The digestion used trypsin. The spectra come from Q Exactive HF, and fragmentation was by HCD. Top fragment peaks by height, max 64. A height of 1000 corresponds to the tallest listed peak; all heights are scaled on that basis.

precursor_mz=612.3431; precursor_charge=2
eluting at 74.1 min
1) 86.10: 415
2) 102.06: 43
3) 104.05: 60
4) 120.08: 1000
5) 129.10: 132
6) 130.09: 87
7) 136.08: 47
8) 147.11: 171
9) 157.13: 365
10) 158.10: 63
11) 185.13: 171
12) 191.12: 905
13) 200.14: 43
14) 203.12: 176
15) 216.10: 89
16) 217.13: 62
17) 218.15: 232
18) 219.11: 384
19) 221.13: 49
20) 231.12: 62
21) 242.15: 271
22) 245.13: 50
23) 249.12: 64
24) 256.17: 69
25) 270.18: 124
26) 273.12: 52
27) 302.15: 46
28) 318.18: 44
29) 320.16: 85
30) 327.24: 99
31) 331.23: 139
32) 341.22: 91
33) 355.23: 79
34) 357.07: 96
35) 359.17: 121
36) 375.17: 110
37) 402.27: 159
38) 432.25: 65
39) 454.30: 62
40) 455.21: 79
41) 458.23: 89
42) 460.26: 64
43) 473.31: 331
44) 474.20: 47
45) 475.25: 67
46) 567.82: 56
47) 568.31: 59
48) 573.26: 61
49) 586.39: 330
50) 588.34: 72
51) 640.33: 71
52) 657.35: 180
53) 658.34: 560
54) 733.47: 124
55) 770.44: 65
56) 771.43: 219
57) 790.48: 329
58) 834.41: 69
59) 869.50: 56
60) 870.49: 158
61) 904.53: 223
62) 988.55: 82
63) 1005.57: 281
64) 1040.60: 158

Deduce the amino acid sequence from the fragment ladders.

The precursor is at m/z 612.3431, its charge is 2+, and its neutral mass is 1222.672 Da.

In the y series, reading runs from the C-terminus and begins at water plus a proton (19.018):
y1 147.11: +128.09 = K
y2 218.15: +71.04 = A
y3 331.23: +113.08 = L/I
y4 402.27: +71.04 = A
y5 473.31: +71.04 = A
y6 586.39: +113.08 = L/I
y7 733.47: +147.08 = F
y8 790.48: +57.01 = G
y9 904.53: +114.05 = N
y10 1005.57: +101.04 = T
Taking the last y ion from MH+ leaves 218.11 = a gap that fits A + F (order open)

b series read N-terminus first; origin at a proton (1.007):
b2 219.11: +218.10 = a gap that fits A + F (order open)
b3 320.16: +101.05 = T

That gives {218.10}TNGFLAALAK; these steps do not settle the rest. L is written for L/I.

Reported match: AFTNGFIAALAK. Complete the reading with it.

218.10: AF, 218.106 by calculation
Peptide mass: 1222.671 Da (calculated).

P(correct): 0.99
Peak annotations: 86.10 = immonium L/I | 120.08 = immonium F | 129.10 = y1-H2O | 130.09 = y1-NH3 | 147.11 = y1 | 157.13 = int IA-CO | 185.13 = int IA | 191.12 = a2 | 200.14 = y2-H2O | 216.10 = int TN | 218.15 = y2 | 219.11 = b2 | 221.13 = int FT-CO | 231.12 = int FT-H2O | 249.12 = int FT | 256.17 = int IAA | 273.12 = int TNG | 302.15 = b3-H2O | 318.18 = int GFI | 320.16 = b3 | 331.23 = y3 | 402.27 = y4 | 473.31 = y5 | 474.20 = b5-NH3 | 567.82 = y11-H2O^2 | 568.31 = y11-NH3^2 | 586.39 = y6 | 733.47 = y7 | 790.48 = y8 | 904.53 = y9 | 988.55 = y10-NH3 | 1005.57 = y10